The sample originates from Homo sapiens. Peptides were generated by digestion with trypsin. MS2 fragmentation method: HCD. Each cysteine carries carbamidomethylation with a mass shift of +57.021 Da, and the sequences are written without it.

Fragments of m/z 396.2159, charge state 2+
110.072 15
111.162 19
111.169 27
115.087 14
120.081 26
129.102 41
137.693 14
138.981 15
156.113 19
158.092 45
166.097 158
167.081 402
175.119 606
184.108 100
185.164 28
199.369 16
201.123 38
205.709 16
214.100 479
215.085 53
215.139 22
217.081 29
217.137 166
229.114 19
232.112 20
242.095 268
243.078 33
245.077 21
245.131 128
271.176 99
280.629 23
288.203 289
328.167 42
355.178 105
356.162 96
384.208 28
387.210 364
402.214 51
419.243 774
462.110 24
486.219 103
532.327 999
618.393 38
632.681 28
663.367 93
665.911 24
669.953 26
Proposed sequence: QMIMIR, confident, 98%
Chemical formula: C33H62N10O8S2
Precursor mass error: -2.7 ppm
Observed mass: 790.417 Da
Order not fixed by the main ion series: none
Annotated peaks: 158.092 y1-NH3, 175.119 y1, 217.137 int MI-CO, 232.112 a2, 242.095 b2-H2O, 243.078 b2-NH3, 245.131 int MI, 271.176 y2-NH3, 288.203 y2, 355.178 b3-H2O, 356.162 b3-NH3, 387.210 p-H2O^2, 402.214 y3-NH3, 419.243 y3, 486.219 b4-H2O, 532.327 y4, 663.367 y5